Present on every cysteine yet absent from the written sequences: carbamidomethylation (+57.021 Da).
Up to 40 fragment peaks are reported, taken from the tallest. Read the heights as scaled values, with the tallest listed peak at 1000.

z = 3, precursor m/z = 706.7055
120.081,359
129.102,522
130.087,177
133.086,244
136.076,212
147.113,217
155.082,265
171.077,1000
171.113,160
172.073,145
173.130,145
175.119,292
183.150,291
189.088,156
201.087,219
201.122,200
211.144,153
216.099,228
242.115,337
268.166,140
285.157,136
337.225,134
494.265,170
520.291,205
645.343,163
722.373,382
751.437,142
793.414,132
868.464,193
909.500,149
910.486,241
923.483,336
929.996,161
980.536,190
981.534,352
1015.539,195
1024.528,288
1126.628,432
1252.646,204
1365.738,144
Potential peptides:
* STAPGPLELDLTGDLESFKK (90%)
Modifications: none | Molecular formula: C94H152N22O33 | Theoretical neutral mass: 2117.0892 Da | Precursor mass error: +2.6 ppm | Backbone bonds with an ion: 8 of 19 | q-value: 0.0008 | Species: Mus musculus | Termini: one end was not made by the enzyme | Residues the ladder does not order: S1-T2, P4-E8, L9-L11, L15-K19
Labelled peaks: Imm-F at 120.081, y1-18 at 129.102, y1-17 at 130.087, y1 at 147.113, b2-18 at 171.077, b2 at 189.088, b3-18 at 242.115, int. GPL at 268.166, int. PGPLE at 494.265, y6 at 751.437, y8 at 923.483, y17^2 at 929.996, y9 at 1024.528, b13 at 1252.646, y12 at 1365.738

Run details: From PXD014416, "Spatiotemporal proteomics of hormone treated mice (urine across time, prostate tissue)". Sample: Mus musculus. Experimental condition: material: prostate; treatment: untreated; time: 8 weeks. Enzyme used for proteolysis: trypsin. Fragmentation: HCD; instrument: Q Exactive.